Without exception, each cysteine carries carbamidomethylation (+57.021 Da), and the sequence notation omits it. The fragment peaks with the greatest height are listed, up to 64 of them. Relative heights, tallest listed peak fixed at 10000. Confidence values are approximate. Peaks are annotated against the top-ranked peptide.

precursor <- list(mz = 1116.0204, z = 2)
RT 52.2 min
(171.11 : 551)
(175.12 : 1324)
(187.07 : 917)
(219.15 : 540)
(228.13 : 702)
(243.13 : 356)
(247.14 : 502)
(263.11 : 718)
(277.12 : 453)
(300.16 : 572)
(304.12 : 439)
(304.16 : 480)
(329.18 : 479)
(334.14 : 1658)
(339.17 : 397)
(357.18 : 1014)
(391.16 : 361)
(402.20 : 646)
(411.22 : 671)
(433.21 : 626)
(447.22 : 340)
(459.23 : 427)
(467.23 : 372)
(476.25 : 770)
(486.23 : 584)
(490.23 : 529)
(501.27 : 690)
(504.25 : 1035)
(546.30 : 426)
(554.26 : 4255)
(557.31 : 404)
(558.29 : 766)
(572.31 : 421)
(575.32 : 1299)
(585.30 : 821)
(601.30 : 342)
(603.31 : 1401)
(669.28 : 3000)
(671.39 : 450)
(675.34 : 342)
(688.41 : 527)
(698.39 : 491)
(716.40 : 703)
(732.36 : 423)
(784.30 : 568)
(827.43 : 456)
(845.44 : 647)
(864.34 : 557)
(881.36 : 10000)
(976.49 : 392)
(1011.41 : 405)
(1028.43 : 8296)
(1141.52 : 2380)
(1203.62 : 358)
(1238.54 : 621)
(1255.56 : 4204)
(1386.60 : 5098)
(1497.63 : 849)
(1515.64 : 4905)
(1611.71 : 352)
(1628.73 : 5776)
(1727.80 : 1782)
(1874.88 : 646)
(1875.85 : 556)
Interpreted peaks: 175.12 = y1 +R, 304.16 = y2 +E, 467.23 = y3 +Y, 554.26 = y4 +S, 669.28 = y5 +D, 784.30 = y6 +D, 881.36 = y7 +P, 1028.43 = y8 +F, 1141.52 = y9 +I, 1255.56 = y10 +N, 1386.60 = y11 +M, 1515.64 = y12 +E, 1628.73 = y13 +L, 1727.80 = y14 +V, 171.11 = b2 +GL, 228.13 = b3 +G, 357.18 = b4 +E, 504.25 = b5 +F, 603.31 = b6 +V, 716.40 = b7 +L, 845.44 = b8 +E, 976.49 = b9 +M, 1203.62 = b11 +NI, 864.34 = y7-NH3, 1011.41 = y8-NH3, 1238.54 = y10-NH3, 1497.63 = y12-H2O, 1611.71 = y13-NH3, 339.17 = b4-H2O, 486.23 = b5-H2O, 585.30 = b6-H2O, 698.39 = b7-H2O, 827.43 = b8-H2O, 329.18 = a4, 476.25 = a5, 575.32 = a6, 688.41 = a7, 187.07 = internal GE, 219.15 = internal FV-CO, 243.13 = internal LE, 247.14 = internal FV, 277.12 = internal EF, 300.16 = internal LGE, 334.14 = internal GEF, 433.21 = internal GEFV, 447.22 = internal LGEF
Best hit: GLGEFVLEMNIFPDDSYER (0.99)
PTMs: none; Chemical formula: C100H147N23O33S; Theoretical neutral mass: 2230.0252 Da; Precursor error: +0.5 ppm; Matched intensity: 89%; Order taken from the database: G1-L2

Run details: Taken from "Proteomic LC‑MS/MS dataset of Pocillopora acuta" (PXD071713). Organism: Pocillopora acuta. Pools of 10 larvae extracted with TFA and neutralised with Tris, reduced (TCEP), alkylated (chloroacetamide), trypsin-digested and C18-desalted. NanoLC on CSH C18 with a 45 min gradient, Q Exactive HF, positive ESI, Top20 DDA. The protease used was trypsin. Acquisition details: instrument Q Exactive HF, fragmentation HCD.